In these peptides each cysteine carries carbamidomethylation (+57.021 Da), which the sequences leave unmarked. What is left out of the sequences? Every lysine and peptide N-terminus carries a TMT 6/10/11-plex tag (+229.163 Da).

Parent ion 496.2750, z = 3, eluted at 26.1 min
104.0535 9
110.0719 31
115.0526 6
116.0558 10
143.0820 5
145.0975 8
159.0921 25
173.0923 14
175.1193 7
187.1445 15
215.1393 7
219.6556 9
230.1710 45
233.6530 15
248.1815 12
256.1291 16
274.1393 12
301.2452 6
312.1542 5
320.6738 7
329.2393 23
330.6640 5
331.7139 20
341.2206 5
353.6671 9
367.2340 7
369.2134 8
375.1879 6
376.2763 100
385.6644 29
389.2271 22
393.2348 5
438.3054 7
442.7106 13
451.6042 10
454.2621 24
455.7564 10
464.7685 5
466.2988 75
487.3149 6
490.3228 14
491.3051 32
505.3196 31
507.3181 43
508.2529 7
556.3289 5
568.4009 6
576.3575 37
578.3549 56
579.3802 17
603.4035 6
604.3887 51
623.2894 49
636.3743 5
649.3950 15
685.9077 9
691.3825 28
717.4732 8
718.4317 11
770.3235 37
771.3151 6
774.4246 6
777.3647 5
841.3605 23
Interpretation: SHWEDLNK
How sure: confident, 98%
Other contenders: none found
PTMs: only the fixed ones | Formula: C61[13C]8H105N15[15N]2O19 | Monoisotopic mass: 1485.7982 Da | Cleavages seen: 6 of 7 | Organism: Rattus norvegicus | Residues whose order the peaks leave open: S1-H2
Fragment matches:
110.07,immonium H
159.09,immonium W
230.17,cleaved tag
320.67,b3++
376.28,y1
442.71,b5++
454.26,b2
490.32,y2
603.40,y3
718.43,y4
Likely also present: YDDM(+15.99)AAAMK (3+, m/z 497.25): y2 507.32, y3 578.35, b3 623.29, y4 649.40, b4 770.32, b5 841.36

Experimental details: In terms of species, the sample is from Rattus norvegicus. Conditions of this sample: material: adenohypophysis; multiplexed conditions: negative control and GnRH (gonadorelin) treated. The protease used was trypsin. Data were collected with HCD fragmentation on Q Exactive HF.